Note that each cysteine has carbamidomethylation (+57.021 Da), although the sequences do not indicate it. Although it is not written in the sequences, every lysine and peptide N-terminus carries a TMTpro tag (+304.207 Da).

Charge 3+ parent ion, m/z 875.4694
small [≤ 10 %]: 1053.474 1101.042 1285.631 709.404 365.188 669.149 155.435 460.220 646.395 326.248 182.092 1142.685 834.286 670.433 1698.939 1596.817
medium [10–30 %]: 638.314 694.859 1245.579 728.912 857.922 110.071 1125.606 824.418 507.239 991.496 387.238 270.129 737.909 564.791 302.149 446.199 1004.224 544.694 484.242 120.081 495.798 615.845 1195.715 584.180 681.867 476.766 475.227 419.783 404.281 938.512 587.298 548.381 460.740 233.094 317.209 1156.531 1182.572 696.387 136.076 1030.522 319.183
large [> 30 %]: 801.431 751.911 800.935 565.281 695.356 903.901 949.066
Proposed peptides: {"VNSEQEHFLIVPFGLLYSEV": "65%"}
Measured neutral mass: 2623.386 Da
Fragment matches:
* 110.071 = H immonium
* 120.081 = F immonium
* 136.076 = Y immonium
* 404.281 = b1
* 638.314 = b8^2
* 694.859 = b9^2
* 800.935 = b11^2
* 801.431 = b11^2 isotope
* 991.496 = b6

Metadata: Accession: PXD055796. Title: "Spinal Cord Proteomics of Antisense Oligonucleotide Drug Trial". Organism: Homo sapiens. Protein cleavage by trypsin. Tandem mass spectra were obtained on Orbitrap Astral by means of HCD fragmentation.